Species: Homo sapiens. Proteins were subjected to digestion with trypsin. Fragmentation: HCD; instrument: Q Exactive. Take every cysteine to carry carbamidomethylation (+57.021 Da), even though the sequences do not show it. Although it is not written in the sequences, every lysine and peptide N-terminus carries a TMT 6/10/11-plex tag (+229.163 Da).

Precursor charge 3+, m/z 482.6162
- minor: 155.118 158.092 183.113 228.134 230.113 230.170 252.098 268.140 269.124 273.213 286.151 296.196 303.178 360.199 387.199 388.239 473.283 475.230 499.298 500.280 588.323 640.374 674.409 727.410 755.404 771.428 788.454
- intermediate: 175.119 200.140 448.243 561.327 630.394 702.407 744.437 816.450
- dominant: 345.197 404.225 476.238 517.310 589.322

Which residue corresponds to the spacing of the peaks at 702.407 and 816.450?
The separation is 114.043, consistent with asparagine (N) at residue mass 114.043.

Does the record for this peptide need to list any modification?
No reportable modification.

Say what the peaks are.
y(1) +R (175.119) | y(2) +Q (303.178) | y(3) +T (404.225) | y(4) +L (517.310) | y(5) +I (630.394) | y(6) +N (744.437) | b(1) +D (345.197) | b(2) +M (476.238) | b(3) +L (589.322) | b(4) +I (702.407) | b(5) +N (816.450) | y(1)-NH3 (158.092) | y(2)-NH3 (286.151) | y(3)-NH3 (387.199) | y(4)-H2O (499.298) | y(4)-NH3 (500.280) | y(6)-NH3 (727.410) | a(2) (448.243) | a(3) (561.327) | a(4) (674.409) | a(5) (788.454) | int(IN-CO) (200.140) | int(IN) (228.134) | int(TQ) (230.113) | tag ion (230.170)

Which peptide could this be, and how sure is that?
DMLINILTQR, probability 0.99

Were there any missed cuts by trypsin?
Zero missed sites.